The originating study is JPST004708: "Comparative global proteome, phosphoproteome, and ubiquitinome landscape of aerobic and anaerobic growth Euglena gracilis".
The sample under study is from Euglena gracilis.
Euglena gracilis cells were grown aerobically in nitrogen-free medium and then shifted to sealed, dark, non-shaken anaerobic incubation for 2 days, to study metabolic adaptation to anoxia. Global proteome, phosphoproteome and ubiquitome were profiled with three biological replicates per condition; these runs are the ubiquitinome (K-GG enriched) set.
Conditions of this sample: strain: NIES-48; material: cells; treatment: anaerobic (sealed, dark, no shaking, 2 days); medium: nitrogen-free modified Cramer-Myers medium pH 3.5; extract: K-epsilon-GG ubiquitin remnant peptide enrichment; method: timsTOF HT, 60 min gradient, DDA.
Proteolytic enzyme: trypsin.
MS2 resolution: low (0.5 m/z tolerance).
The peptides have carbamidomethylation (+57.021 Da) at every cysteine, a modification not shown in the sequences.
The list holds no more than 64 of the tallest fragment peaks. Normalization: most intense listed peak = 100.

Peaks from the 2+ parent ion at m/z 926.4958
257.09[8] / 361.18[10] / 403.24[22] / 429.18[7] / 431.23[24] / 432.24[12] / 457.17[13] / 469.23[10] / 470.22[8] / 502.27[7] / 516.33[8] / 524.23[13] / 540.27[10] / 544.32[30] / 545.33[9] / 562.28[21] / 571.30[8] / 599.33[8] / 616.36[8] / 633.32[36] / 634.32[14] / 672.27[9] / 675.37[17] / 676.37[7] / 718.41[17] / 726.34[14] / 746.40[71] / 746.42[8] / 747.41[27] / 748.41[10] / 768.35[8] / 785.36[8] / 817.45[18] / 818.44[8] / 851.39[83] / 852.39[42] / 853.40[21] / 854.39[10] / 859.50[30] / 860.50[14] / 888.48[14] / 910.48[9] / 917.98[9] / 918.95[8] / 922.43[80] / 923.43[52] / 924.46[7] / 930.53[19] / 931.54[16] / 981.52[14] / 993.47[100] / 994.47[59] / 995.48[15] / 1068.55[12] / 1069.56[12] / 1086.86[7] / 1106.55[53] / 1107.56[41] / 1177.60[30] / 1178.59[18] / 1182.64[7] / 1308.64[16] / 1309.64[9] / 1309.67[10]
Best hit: LGFILMAIAAPTEYWR (very strong)
Molecular formula: C89H134N20O21S
Calculated monoisotopic mass: 1850.9753 Da
Measured neutral mass: 1850.977 Da
Residues whose order the peaks leave open: L1-F3, P11-E13, W15-R16
Peak annotations: y2+ (361.18), y3+ (524.23), y6+ (851.39), y7+ (922.43), y8+ (993.47), y9+ (1106.55), y10+ (1177.60), y11+ (1308.64), y13++ (768.35), b4+ (431.23), b5+ (544.32), b6+ (675.37), b7+ (746.40), b8+ (859.50), b9+ (930.53), b12-NH3+ (1182.64), a4+ (403.24), a5+ (516.33), a7+ (718.41), b5+ iso1 (545.33), b6+ iso1 (676.37), y6+ iso1 (852.39), b8+ iso1 (860.50), y7+ iso1 (923.43), y8+ iso1 (994.47), y9+ iso1 (1107.56), y10+ iso1 (1178.59), y11+ iso1 (1309.64)